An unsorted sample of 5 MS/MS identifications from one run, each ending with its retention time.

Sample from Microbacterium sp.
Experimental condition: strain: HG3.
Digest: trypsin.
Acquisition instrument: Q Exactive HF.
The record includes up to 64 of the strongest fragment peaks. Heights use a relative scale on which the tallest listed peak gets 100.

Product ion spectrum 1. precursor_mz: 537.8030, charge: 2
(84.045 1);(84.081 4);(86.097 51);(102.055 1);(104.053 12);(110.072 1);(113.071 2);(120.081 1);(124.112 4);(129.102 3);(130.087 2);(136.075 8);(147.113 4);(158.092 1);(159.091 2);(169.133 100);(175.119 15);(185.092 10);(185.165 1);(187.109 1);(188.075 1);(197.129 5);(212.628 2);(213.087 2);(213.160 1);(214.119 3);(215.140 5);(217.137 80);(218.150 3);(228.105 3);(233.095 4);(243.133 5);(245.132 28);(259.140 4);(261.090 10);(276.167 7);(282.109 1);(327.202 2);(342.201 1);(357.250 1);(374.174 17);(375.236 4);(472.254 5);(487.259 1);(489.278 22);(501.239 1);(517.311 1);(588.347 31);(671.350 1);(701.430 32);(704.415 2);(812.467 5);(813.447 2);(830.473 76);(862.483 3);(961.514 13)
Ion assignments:
- y1 +R, 175.119
- y2 +T, 276.167
- y3 +V, 375.236
- y4 +N, 489.278
- y5 +V, 588.347
- y6 +L, 701.430
- y7 +E, 830.473
- y8 +M, 961.514
- b2 +LM, 245.132
- b3 +E, 374.174
- b4 +L, 487.259
- y1-17, 158.092
- y2-17, 259.140
- y4-17, 472.254
- y7-18, 812.467
- y7-17, 813.447
- a2, 217.137
- internal LV-28, 185.165
- internal LV, 213.160
- internal VN, 214.119
- internal EL-28, 215.140
- internal ME-28, 233.095
- internal EL, 243.133
- internal ME, 261.090
- internal LVN, 327.202
- internal ELV, 342.201
- immonium E-18, 84.045
- immonium L/I, 86.097
- immonium E, 102.055
- immonium M, 104.053
Call: LMELVNVTR (high)
Retention time: 58.3 min

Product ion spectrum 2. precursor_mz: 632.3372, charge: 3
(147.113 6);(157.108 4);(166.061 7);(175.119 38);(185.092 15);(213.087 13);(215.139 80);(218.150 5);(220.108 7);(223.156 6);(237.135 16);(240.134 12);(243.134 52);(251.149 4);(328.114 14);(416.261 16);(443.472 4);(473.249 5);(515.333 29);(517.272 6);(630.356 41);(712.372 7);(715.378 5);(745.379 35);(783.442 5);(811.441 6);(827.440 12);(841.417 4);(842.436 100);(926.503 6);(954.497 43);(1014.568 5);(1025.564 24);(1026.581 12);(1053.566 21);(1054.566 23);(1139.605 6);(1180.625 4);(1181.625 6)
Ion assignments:
- y1 +R, 175.119
- y3 +LQ, 416.261
- y4 +V, 515.333
- y5 +D, 630.356
- y6 +D, 745.379
- y7 +P, 842.436
- y11, 1180.625
- b2 +LE, 243.134
- b6, 715.378
- b9 +PAA, 954.497
- b10 +V, 1053.566
- y1-18, 157.108
- a2, 215.139
- a9, 926.503
- internal PD-28, 185.092
- internal PD, 213.087
- internal PAA, 240.134
- internal PDD, 328.114
- internal TQSR, 473.249
- b10 M+1, 1054.566
- y11 M+1, 1181.625
Call: LETQSRPAAVPDDVLQR (high)
Retention time: 39.9 min

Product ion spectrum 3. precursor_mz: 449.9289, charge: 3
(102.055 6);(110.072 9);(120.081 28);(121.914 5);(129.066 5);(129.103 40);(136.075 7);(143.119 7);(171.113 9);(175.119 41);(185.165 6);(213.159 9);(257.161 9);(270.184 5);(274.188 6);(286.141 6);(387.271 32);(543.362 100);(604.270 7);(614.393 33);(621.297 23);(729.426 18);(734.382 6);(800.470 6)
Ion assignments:
- y1 +R, 175.119
- y2 +V, 274.188
- y3 +I, 387.271
- y5 +GV, 543.362
- y6 +A, 614.393
- b6, 621.297
- b7 +I, 734.382
- y2-17, 257.161
- b3-17, 286.141
- b6-17, 604.270
- internal AG, 129.066
- internal VI-28, 185.165
- internal VI, 213.159
- immonium F, 120.081
Call: SSKFGNIAGVIVR (high)
Retention time: 49.9 min

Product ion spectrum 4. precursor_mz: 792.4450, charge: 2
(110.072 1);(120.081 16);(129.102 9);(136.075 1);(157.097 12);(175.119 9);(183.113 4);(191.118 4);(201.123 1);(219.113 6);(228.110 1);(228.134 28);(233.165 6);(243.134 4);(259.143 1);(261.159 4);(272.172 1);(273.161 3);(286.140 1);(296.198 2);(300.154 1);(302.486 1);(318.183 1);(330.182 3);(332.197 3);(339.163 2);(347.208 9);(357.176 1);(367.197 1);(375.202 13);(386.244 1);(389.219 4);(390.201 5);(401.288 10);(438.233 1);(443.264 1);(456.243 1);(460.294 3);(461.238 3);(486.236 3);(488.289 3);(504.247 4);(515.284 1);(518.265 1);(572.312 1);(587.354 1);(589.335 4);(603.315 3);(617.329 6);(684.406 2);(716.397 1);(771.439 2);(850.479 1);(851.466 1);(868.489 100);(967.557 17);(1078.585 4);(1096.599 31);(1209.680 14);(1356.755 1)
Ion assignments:
- y1 +R, 175.119
- y3 +IL, 401.288
- y5 +AD, 587.354
- y6 +P, 684.406
- y7 +S, 771.439
- y8 +P, 868.489
- y9 +V, 967.557
- y10 +E, 1096.599
- y11 +I, 1209.680
- y12 +F, 1356.755
- b2 +GV, 157.097
- b3 +A, 228.134
- b4 +F, 375.202
- b5 +I, 488.289
- b6 +E, 617.329
- b7 +V, 716.397
- y8-18, 850.479
- y8-17, 851.466
- y10-18, 1078.585
- a2, 129.102
- a4, 347.208
- a5, 460.294
- a6, 589.335
- internal AF-28, 191.118
- internal AF, 219.113
- internal FI-28, 233.165
- internal IE, 243.134
- internal FI, 261.159
- internal ADI, 300.154
- internal VAF, 318.183
- internal AFI, 332.197
- internal FIE, 390.201
- internal AFIE, 461.238
- immonium F, 120.081
Call: GVAFIEVPSPADILR (high)
Retention time: 105.6 min

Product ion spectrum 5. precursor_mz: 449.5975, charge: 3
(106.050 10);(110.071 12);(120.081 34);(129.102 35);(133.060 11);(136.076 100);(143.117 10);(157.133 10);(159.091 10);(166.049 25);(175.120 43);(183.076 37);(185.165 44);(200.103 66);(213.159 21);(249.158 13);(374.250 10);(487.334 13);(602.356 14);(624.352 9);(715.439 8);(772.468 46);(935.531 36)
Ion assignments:
- y1 +R, 175.120
- y3 +AK, 374.250
- y4 +L, 487.334
- y5 +D, 602.356
- y6 +L, 715.439
- y7 +G, 772.468
- y8 +Y, 935.531
- b2 +AQ, 200.103
- b2-17, 183.076
- internal VL-28, 185.165
- internal VL, 213.159
- immonium Y, 136.076
Call: AQVLYGLDLAKR (high)
Retention time: 53.6 min